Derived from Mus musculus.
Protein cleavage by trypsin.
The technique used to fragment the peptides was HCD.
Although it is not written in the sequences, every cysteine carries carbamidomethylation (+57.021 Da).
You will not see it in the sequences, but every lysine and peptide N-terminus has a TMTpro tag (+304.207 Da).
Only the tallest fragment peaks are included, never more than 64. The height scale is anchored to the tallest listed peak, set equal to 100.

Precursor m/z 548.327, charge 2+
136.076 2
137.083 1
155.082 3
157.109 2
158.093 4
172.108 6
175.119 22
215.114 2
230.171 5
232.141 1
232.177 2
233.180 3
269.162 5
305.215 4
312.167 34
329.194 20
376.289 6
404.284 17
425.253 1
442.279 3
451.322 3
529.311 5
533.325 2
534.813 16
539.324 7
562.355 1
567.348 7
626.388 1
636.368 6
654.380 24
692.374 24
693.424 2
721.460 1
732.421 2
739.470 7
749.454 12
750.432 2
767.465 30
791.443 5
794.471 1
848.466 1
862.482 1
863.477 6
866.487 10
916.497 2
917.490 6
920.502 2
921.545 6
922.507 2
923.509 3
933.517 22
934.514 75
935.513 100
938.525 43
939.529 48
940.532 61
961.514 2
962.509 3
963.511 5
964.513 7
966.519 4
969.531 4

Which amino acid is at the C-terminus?
Arginine, symbol R.

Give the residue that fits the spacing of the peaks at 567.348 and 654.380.
With a residue mass of 87.032, serine (S) matches the gap of 87.032.

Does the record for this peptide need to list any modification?
No.

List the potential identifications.
VYSIPGR
Conf.: 0.95

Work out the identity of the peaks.
m/z 136.076: Y immonium
m/z 157.109: y1-H2O+
m/z 158.093: y1-NH3+
m/z 175.119: y1+
m/z 215.114: y2-NH3+
m/z 232.141: y2+
m/z 305.215: intact tag
m/z 312.167: y3-NH3+
m/z 329.194: y3+
m/z 376.289: a1+
m/z 404.284: b1+
m/z 425.253: y4-NH3+
m/z 442.279: y4+
m/z 529.311: y5+
m/z 539.324: precursor-H2O++
m/z 567.348: b2+
m/z 626.388: a3+
m/z 636.368: b3-H2O+
m/z 654.380: b3+
m/z 692.374: y6+
m/z 739.470: a4+
m/z 749.454: b4-H2O+
m/z 767.465: b4+
m/z 921.545: b6+

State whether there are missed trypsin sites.
No site was missed.

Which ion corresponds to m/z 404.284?
The ion at m/z 404.284 is b1+, corresponding to the first residue (V), charge 1+.